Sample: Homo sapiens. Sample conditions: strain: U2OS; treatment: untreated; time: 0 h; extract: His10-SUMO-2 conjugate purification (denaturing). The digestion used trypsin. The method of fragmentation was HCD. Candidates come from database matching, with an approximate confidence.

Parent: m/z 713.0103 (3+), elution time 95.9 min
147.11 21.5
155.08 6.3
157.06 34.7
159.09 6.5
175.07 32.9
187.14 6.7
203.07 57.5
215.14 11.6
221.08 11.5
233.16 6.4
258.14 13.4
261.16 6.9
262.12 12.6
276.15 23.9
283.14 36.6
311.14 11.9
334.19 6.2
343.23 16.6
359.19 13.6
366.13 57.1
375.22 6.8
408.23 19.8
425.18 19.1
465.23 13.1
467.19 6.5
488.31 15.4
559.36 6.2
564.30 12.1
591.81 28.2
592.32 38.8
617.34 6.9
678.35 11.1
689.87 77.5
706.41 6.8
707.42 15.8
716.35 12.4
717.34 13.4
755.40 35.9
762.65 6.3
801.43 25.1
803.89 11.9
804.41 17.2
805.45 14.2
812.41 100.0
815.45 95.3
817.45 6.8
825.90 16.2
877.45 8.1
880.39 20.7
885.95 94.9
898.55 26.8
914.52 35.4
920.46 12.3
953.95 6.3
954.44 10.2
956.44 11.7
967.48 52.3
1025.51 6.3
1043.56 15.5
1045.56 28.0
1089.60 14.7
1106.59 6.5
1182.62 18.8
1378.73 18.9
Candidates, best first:
- SDYFNMPVHMVPTELVEK via the M+1 peak (good, 90%)
Mods: none
Theoretical neutral mass: 2135.0067 Da
Cleavages seen: 13 of 17
Stretches of unproven order: S1-D2, P7-V8, P12-E14
Peaks accounted for: {"y1+": 147.11, "y2+": 276.15, "y3+": 375.22, "y4+": 488.31, "y7+": 815.45, "y7++": 408.23, "y8+": 914.52, "y9+": 1045.56, "y10+": 1182.62, "y10++": 591.81, "y12+": 1378.73, "y12++": 689.87, "y13++": 755.40, "y14++": 812.41, "y15++": 885.95, "y16++": 967.48, "b2+": 203.07, "b3+": 366.13, "y2-H2O+": 258.14, "y14-NH3++": 803.89, "a2+": 175.07, "internal FN": 262.12, "internal YF-CO": 283.14, "internal YF": 311.14, "internal PVH": 334.19, "internal YFN": 425.18, "internal MPVH": 465.23, "internal PVHMV": 564.30, "y10++ 13C": 592.32}